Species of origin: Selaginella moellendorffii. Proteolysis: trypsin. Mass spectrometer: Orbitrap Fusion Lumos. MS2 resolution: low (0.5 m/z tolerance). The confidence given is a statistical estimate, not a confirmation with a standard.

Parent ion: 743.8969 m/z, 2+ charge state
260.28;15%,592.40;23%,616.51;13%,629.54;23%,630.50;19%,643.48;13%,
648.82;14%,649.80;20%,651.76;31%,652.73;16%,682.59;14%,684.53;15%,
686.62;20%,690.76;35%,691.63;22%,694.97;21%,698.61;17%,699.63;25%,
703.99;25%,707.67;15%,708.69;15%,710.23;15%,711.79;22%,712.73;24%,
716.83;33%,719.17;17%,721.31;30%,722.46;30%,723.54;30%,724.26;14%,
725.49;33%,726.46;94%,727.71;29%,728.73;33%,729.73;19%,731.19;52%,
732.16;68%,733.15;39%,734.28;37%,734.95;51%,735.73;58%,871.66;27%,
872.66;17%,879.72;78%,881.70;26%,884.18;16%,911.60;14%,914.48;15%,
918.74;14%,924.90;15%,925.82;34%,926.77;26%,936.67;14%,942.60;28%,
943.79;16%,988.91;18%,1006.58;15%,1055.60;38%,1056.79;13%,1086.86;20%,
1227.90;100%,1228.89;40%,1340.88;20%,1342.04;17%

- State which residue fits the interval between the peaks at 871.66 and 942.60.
  Spacing 70.94 -> alanine (A), residue mass 71.04.

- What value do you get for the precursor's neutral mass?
  1485.779 Da, obtained as 2 × (m/z − 1.00728).

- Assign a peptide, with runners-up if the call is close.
  REDAASIQALGDLK (98%)

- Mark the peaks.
  y2 260.28
y6 616.51
b7-H2O 725.49
p-H2O++ 734.95
b8 871.66
b8 isotope 872.66
b9 942.60
b9 isotope 943.79
b10 1055.60
b10 isotope 1056.79
y11 1086.86
b12 1227.90
b12 isotope 1228.89
b13 1340.88
b13 isotope 1342.04

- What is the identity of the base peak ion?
  It is b12 at m/z 1227.90: the first 12 residues (REDAASIQALGD), charge 1+.

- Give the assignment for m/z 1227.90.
  m/z 1227.90 is assigned as b12, that is, the first 12 residues (REDAASIQALGD), charge 1+.